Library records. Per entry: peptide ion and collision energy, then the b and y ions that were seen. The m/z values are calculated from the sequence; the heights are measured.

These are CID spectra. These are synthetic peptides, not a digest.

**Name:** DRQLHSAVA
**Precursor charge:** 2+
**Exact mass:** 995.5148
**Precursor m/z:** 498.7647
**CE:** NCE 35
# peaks
189.123(2) [y2]
325.672(5) [b5²⁺]
347.193(3) [y4]
369.188(8) [b6²⁺]
400.194(3) [b3]
404.707(61) [b7²⁺]
441.251(12) [y8²⁺]
454.241(100) [b8²⁺]
484.251(3) [y5]
513.278(4) [b4]
650.337(12) [b5]
737.369(2) [b6]
808.406(5) [b7]
881.495(6) [y8]

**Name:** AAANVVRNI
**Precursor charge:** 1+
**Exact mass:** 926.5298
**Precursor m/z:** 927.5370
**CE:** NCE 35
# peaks
328.162(8) [b4]
402.246(8) [y3]
427.230(28) [b5]
501.314(8) [y4]
526.298(16) [b6]
600.383(8) [y5]
682.399(100) [b7]
714.426(8) [y6]
785.463(8) [y7]
796.442(56) [b8]

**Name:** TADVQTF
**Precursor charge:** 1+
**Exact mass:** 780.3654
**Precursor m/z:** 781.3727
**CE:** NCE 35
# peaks
288.119(13) [b3]
387.187(18) [b4]
395.193(32) [y3]
494.261(4) [y4]
515.246(74) [b5]
609.288(6) [y5]
616.294(100) [b6]

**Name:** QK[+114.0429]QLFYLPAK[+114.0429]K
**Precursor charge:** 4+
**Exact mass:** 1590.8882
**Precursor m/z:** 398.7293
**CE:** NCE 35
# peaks
130.422(2) [y2³⁺]
147.113(4) [y1]
186.106(1) [b2²⁺]
195.129(2) [y2²⁺]
224.146(1) [y5³⁺]
250.135(13) [b3²⁺]
278.501(7) [y6³⁺]
279.174(66) [y4²⁺]
306.677(13) [b4²⁺]
327.524(29) [y7³⁺]
335.716(15) [y5²⁺]
365.218(14) [y8³⁺]
371.204(27) [b2]
380.211(81) [b5²⁺]
389.251(44) [y2]
407.905(2) [y9³⁺]
417.248(71) [y6²⁺]
460.288(9) [y3]
461.743(34) [b6²⁺]
482.602(22) [b10³⁺]
490.782(100) [y7²⁺]
499.262(6) [b3]
518.285(13) [b7²⁺]
547.324(18) [y8²⁺]
557.341(94) [y4]
566.811(2) [b8²⁺]
602.330(1) [b9²⁺]
611.353(1) [y9²⁺]
612.346(5) [b4]
670.425(6) [y5]
723.399(2) [b10²⁺]
759.415(4) [b5]
833.488(1) [y6]
922.478(2) [b6]

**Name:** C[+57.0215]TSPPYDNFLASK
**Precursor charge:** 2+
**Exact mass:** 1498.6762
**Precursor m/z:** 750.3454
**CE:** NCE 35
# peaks
234.145(4) [y2]
262.086(16) [b2]
305.182(9) [y3]
340.192(1) [y6²⁺]
349.118(17) [b3]
397.706(5) [y7²⁺]
418.266(5) [y4]
446.170(3) [b4]
479.237(2) [y8²⁺]
527.764(8) [y9²⁺]
543.223(5) [b5]
565.334(5) [y5]
576.290(94) [y10²⁺]
619.806(33) [y11²⁺]
670.330(3) [y12²⁺]
679.377(13) [y6]
706.286(37) [b6]
794.404(13) [y7]
821.313(4) [b7]
935.356(5) [b8]
957.468(6) [y8]
1054.520(16) [y9]
1082.425(5) [b9]
1151.573(100) [y10]
1195.509(4) [b10]
1238.605(35) [y11]
1266.546(4) [b11]
1353.578(18) [b12]

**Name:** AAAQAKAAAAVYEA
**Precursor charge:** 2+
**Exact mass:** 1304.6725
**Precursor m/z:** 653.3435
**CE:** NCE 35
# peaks
214.119(1) [b3]
219.098(3) [y2]
342.177(2) [b4]
382.161(21) [y3]
413.214(6) [b5]
447.240(1) [y9²⁺]
462.767(19) [b11²⁺]
481.229(12) [y4]
541.309(5) [b6]
544.298(20) [b12²⁺]
546.788(2) [y11²⁺]
552.266(14) [y5]
582.306(34) [y12²⁺]
608.820(100) [b13²⁺]
612.346(6) [b7]
617.825(18) [y13²⁺]
623.304(35) [y6]
683.383(11) [b8]
694.341(3) [y7]
754.421(13) [b9]
765.378(4) [y8]
825.458(17) [b10]
893.473(2) [y9]
924.526(48) [b11]
964.510(4) [y10]
1087.589(10) [b12]

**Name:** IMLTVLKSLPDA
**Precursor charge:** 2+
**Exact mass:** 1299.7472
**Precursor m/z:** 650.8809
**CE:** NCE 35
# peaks
245.132(8) [b2]
302.135(71) [y3]
358.216(5) [b3]
415.219(7) [y4]
459.264(5) [b4]
502.251(5) [y5]
528.819(7) [y10²⁺]
548.844(4) [b10²⁺]
558.332(21) [b5]
594.339(6) [y11²⁺]
606.357(6) [b11²⁺]
630.346(24) [y6]
671.416(9) [b6]
743.430(60) [y7]
799.511(10) [b7]
842.498(16) [y8]
886.543(11) [b8]
943.546(23) [y9]
999.627(100) [b9]
1056.630(26) [y10]
1187.670(1) [y11]

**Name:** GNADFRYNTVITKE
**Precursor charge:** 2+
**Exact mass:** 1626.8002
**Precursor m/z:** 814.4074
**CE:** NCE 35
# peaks
377.203(19) [y3]
569.767(7) [b10²⁺]
626.309(22) [b11²⁺]
635.843(85) [y10²⁺]
661.305(11) [b6]
690.403(19) [y6]
728.875(11) [y12²⁺]
740.881(26) [b13²⁺]
824.369(4) [b7]
938.411(19) [b8]
1039.459(4) [b9]
1123.611(7) [y9]
1138.528(7) [b10]
1251.612(100) [b11]
1270.679(7) [y10]

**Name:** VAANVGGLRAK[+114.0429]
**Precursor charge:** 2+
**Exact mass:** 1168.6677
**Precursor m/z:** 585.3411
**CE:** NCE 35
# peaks
171.113(1) [b2]
242.150(2) [b3]
261.156(10) [y1]
332.193(13) [y2]
356.193(16) [b4]
407.748(3) [y7²⁺]
455.261(23) [b5]
464.770(10) [y8²⁺]
488.294(15) [y3]
500.288(25) [y9²⁺]
512.283(4) [b6]
535.807(5) [y10²⁺]
569.304(1) [b7]
601.378(5) [y4]
658.399(19) [y5]
682.388(2) [b8]
715.421(100) [y6]
814.489(14) [y7]
838.489(16) [b9]
909.526(12) [b10]
928.532(7) [y8]
999.569(4) [y9]

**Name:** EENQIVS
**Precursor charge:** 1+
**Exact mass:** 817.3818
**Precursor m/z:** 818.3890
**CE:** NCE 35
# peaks
373.135(2) [b3]
501.194(8) [b4]
560.304(2) [y5]
614.278(63) [b5]
713.346(100) [b6]

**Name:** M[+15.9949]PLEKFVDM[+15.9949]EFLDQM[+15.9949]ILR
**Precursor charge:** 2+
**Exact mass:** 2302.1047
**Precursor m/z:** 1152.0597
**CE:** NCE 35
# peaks
676.381(35) [y5]
762.385(6) [b6]
791.408(18) [y6]
861.454(12) [b7]
904.492(12) [y7]
973.474(12) [y15²⁺]
976.481(88) [b8]
1030.016(18) [y16²⁺]
1051.560(12) [y8]
1078.542(12) [y17²⁺]
1180.603(6) [y9]
1327.638(100) [y10]
1442.665(18) [y11]
1512.711(6) [b12]
1541.734(12) [y12]
1627.738(29) [b13]
1688.802(18) [y13]

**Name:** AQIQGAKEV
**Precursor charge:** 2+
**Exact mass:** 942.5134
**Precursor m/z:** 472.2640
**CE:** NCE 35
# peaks
200.103(27) [b2]
247.129(13) [y2]
313.187(41) [b3]
316.174(3) [y6²⁺]
349.203(4) [b7²⁺]
372.716(15) [y7²⁺]
375.224(35) [y3]
413.725(100) [b8²⁺]
436.745(4) [y8²⁺]
441.246(50) [b4]
446.261(10) [y4]
498.267(7) [b5]
503.282(90) [y5]
569.304(31) [b6]
631.341(69) [y6]
697.399(45) [b7]
744.425(15) [y7]
826.442(69) [b8]
872.484(2) [y8]

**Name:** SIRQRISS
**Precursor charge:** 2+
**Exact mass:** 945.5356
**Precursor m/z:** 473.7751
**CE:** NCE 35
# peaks
193.082(4) [y2]
201.123(5) [b2]
321.196(20) [b5²⁺]
357.224(7) [b3]
373.717(3) [y6²⁺]
377.738(4) [b6²⁺]
421.254(23) [b7²⁺]
430.259(100) [y7²⁺]
462.267(4) [y4]
485.283(2) [b4]
590.326(12) [y5]